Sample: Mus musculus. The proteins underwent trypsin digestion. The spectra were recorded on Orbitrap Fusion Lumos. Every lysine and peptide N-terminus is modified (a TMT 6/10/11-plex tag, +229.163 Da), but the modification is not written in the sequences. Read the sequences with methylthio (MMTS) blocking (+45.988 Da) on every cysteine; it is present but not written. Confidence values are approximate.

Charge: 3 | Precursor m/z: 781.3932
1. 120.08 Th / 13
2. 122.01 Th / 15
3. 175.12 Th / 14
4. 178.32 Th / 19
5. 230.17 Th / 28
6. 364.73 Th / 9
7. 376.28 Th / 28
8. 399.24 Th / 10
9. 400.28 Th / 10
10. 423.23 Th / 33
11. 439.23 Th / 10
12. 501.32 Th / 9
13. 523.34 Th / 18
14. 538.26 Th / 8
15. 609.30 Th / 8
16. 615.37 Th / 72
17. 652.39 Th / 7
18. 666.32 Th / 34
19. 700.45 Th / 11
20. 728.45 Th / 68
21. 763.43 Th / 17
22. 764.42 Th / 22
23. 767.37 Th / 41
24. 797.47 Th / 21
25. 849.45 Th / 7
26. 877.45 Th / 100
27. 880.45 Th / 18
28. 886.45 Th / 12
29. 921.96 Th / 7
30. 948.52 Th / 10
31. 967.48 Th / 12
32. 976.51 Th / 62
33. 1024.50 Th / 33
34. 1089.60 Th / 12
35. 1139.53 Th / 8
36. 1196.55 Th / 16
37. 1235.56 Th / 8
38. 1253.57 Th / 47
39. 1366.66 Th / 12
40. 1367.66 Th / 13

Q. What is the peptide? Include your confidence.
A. GITNLCVIGGDGSLTGADTFR
Assignment confidence: 0.99

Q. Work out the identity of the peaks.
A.
y1	175.12
y3	423.23
y4	538.26
y5	609.30
y6	666.32
y7	767.37
y8	880.45
y9	967.48
y10	1024.50
y11	1139.53
y12	1196.55
y13	1253.57
y14	1366.66
b2	400.28
b3	501.32
b4	615.37
b5	728.45
b6	877.45
b7	976.51
b8	1089.60
y13-18	1235.56
a5	700.45
a6	849.45
a7	948.52
imm(F)	120.08
tag ion	230.17
y14 13C	1367.66

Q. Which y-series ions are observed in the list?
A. y1, y3, y4, y5, y6, y7, y8, y9, y10, y11, y12, y13 and y14.

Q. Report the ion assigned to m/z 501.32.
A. The annotation at m/z 501.32 is b3, which stands for the first 3 residues (GIT), charge 1+.